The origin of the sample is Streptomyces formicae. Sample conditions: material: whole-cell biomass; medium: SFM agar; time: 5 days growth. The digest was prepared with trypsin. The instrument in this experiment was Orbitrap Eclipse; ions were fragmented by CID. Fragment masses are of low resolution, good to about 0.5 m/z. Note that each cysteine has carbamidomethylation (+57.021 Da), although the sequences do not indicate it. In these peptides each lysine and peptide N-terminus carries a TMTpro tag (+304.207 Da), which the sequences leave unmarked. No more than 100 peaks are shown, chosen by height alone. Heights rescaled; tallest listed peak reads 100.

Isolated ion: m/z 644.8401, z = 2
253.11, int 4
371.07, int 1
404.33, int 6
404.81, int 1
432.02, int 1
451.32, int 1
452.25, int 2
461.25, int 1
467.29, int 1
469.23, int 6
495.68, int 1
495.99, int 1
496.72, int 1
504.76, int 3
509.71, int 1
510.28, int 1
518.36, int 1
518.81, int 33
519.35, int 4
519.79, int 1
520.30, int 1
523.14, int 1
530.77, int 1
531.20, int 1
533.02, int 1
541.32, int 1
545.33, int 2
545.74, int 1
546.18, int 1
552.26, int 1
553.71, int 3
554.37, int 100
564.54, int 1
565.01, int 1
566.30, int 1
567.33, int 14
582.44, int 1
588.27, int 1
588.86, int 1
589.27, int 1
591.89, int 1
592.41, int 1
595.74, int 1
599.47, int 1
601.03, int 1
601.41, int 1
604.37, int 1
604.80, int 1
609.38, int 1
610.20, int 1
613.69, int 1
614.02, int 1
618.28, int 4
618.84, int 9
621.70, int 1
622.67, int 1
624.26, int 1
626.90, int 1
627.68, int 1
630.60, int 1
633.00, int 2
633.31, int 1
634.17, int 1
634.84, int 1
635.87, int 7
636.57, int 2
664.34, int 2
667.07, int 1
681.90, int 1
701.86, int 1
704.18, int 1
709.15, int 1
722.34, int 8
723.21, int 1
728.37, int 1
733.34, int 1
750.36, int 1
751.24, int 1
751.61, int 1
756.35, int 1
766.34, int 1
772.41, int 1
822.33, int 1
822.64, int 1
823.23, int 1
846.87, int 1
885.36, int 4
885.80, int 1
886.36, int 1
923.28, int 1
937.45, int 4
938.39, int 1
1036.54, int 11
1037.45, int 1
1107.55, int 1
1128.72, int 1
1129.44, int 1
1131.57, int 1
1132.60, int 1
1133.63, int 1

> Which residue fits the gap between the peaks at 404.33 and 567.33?
The observed gap, 163.00, agrees with the residue mass of tyrosine (Y), 163.06.

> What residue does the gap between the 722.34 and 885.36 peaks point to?
Subtraction gives 163.02, which matches the residue mass of tyrosine (Y) (163.06).

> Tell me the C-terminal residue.
The residue is tyrosine (Y).

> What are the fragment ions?
- y2 +AY, 253.11
- y7, 722.34
- y8 +Y, 885.36
- b1 +V, 404.33
- b2 +Y, 567.33
- b6, 937.45
- b7 +V, 1036.54
- precursor-H2O++, 635.87
- y7 isotope, 723.21
- b6 isotope, 938.39
- b7 isotope, 1037.45

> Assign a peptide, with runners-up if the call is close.
VYPGTDVAY
Probability correct: 99%